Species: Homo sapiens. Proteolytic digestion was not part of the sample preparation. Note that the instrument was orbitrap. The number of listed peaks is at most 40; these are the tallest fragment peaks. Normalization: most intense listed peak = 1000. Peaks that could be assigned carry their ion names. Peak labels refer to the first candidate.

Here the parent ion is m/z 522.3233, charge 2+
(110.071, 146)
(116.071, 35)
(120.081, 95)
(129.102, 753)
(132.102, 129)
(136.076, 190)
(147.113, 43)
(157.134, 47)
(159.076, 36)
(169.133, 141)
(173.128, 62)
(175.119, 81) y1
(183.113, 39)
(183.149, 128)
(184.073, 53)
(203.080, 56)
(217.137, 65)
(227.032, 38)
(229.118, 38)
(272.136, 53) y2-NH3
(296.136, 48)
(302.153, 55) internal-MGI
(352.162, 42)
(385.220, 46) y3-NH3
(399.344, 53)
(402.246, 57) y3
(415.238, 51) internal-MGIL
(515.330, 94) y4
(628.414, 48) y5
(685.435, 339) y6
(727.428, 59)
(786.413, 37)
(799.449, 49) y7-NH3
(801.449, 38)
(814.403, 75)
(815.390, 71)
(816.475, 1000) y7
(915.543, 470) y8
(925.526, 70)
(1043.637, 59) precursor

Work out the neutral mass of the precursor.
1042.632 Da, calculated as (m/z − 1.00728) × 2.

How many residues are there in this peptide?
A total of 9 residues.

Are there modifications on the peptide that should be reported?
No, there is none to report.

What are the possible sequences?
KVMGILINR, 0.99

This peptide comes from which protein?
Serine/threonine-protein phosphatase 6 regulatory subunit 1 (PPP6R1, Q9UPN7), residues 126 to 134.